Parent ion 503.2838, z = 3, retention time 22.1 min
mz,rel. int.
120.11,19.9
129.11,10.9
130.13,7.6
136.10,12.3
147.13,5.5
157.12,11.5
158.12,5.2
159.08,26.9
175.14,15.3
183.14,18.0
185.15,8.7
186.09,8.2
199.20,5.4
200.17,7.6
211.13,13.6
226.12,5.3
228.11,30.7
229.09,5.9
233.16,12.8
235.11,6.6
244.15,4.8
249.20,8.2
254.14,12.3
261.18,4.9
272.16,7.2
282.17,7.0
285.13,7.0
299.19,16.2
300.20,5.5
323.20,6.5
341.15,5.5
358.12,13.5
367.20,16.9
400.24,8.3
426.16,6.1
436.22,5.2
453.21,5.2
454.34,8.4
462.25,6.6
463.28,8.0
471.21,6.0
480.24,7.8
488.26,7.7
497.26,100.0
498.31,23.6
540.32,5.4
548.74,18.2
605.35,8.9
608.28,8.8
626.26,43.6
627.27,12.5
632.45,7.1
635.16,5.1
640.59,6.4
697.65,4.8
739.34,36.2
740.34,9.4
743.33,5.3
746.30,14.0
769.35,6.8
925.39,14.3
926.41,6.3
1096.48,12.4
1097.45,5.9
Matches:
#1 LNALGNWIEPPKR [firm, 99%]
PTMs: none | Precursor error: -0.7 ppm | Intensity explained: 60% | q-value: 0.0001 | Protein's organism: Drosophila melanogaster | Precursor neutral mass: 1506.830 Da | Residues whose order the peaks leave open: L1-N2, G5-N6, P11-K12
Peak identities: 497.26 [y4] | 626.26 [y5] | 739.34 [y6] | 228.11 [b2] | 159.08 [imm(W)] | 498.31 [y4 M+1] | 548.74 [y9(2+)] | 299.19 [b3] | 175.14 [y1] | 925.39 [y7] | 211.13 [b2-NH3] | 627.27 [y5 M+1] | 1096.48 [y9] | 157.12 [y1-H2O] | 740.34 [y6 M+1] | 605.35 [y10(2+)] | 608.28 [y5-H2O] | 454.34 [y7-H2O(2+)] | 400.24 [y3] | 249.20 [y4(2+)] | 463.28 [y7(2+)] | 480.24 [y4-NH3] | 285.13 [y2-H2O] | 769.35 [b7] | 926.41 [y7 M+1] | 1097.45 [y9 M+1]

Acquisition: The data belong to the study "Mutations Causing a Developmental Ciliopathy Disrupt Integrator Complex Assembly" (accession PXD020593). The study's record names Drosophila melanogaster and Homo sapiens. The protease here was trypsin. The mass spectrometer used for acquisition was Orbitrap Fusion. Expect fragment mass errors of up to 0.5 m/z.